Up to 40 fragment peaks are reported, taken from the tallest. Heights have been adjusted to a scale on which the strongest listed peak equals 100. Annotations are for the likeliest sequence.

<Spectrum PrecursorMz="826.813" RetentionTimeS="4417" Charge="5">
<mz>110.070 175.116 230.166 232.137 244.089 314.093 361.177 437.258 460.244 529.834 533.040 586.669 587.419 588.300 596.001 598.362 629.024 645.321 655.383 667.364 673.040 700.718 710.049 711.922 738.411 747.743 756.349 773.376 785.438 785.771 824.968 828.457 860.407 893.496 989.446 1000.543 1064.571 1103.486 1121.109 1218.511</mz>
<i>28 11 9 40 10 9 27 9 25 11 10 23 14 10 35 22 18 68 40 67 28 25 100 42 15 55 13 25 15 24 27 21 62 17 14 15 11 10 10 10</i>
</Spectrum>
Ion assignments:
175.12: y1+ +R
232.14: y2+ +G
361.18: y3+ +E
460.24: y4+ +V
588.30: y5+ +Q
645.32: y6+ +G
773.38: y7+ +Q
860.41: y8+ +S
989.45: y9+ +E
1103.49: y10+ +N
1218.51: y11+ +D
587.42: b1+ +(+229.16)-K(+229.16)
529.83: b5++
598.36: b6++ +H
655.38: b7++ +N
437.26: b7+++
711.92: b8++ +L
824.97: b10++ +PE
893.50: b11++ +H
596.00: b11+++
629.02: b12+++ +V
1000.54: b13++ +D
667.36: b13+++
1064.57: b14++ +Q
710.05: b14+++
1121.11: b15++ +L
747.74: b15+++
785.44: b16+++ +L
756.35: y7-NH3+
244.09: int. DQ
110.07: imm(H)
230.17: cleaved tag
785.77: b16+++ iso1
Ranking:
1. (+229.16)-K(+229.16)PLNFHNLPEHVDQLLQVDSEDNESQGQVEGR: almost certain
Mods: a TMT 6/10/11-plex tag on the N-terminus and a TMT 6/10/11-plex tag on K1
Formula: C172[13C]8H283N49[15N]2O60
Monoisotopic mass: 4129.0870 Da
Intensity explained: 87%
Bond coverage: 23 of 31
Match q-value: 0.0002
From protein: E3 ubiquitin-protein ligase RNF123 (Rnf123, Q5XPI3)
Location: 57-88
Neutral mass: 4129.029 Da
Residues the ladder does not order: P2-F5, P9-E10, Q17-E21

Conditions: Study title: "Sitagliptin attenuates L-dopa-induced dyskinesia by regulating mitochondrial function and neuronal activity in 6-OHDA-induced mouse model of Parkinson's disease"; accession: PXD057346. Sampled organism(s): Mus musculus. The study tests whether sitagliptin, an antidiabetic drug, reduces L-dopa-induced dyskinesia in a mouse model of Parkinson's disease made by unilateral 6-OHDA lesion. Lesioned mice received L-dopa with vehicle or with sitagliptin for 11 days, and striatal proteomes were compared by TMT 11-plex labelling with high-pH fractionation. Sample details: run type: fraction series; material: striatum; mixed conditions: vehicle + L-dopa and sitagliptin + L-dopa; fraction: fraction 03. Proteolysis: trypsin. Acquired on Orbitrap Exploris 240 with HCD.